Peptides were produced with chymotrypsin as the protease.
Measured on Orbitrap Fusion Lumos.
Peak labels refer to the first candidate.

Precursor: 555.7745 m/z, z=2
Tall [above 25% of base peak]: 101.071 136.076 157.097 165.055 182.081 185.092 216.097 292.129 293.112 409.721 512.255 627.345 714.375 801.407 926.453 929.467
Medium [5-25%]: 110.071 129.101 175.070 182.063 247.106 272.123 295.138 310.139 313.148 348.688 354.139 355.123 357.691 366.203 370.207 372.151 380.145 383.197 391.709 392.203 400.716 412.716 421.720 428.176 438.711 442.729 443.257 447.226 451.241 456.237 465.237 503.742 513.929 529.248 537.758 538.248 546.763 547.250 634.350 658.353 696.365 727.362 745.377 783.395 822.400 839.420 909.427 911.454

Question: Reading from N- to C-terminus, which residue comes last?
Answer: Tyrosine (Y)

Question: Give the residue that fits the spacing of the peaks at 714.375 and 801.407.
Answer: The gap amounts to 87.032; the matching residue is serine (S) at residue mass 87.032.

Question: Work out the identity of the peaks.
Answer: 101.071: Q immonium, 136.076: Y immonium, 157.097: a2, 175.070: internal SS, 182.081: y1, 185.092: b2, 216.097: internal SQ, 272.123: b3, 292.129: y2-18, 293.112: y2-17, 310.139: y2, 348.688: b8-18^2+, 357.691: b8^2+, 370.207: internal PSGK, 380.145: y3-17, 391.709: y7^2+, 392.203: b9-18^2+, 456.237: b10-18^2+, 465.237: b10^2+, 503.742: y10-17^2+, 512.255: y10^2+, 546.763: prec-18^2+, 627.345: b7, 696.365: b8-18, 714.375: b8, 783.395: b9-18, 801.407: b9, 822.400: y8-17, 839.420: y8, 909.427: y9-17, 911.454: b10-18, 926.453: y9, 929.467: b10

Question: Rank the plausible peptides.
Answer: SPSGKGISSQY
Confidence: 99%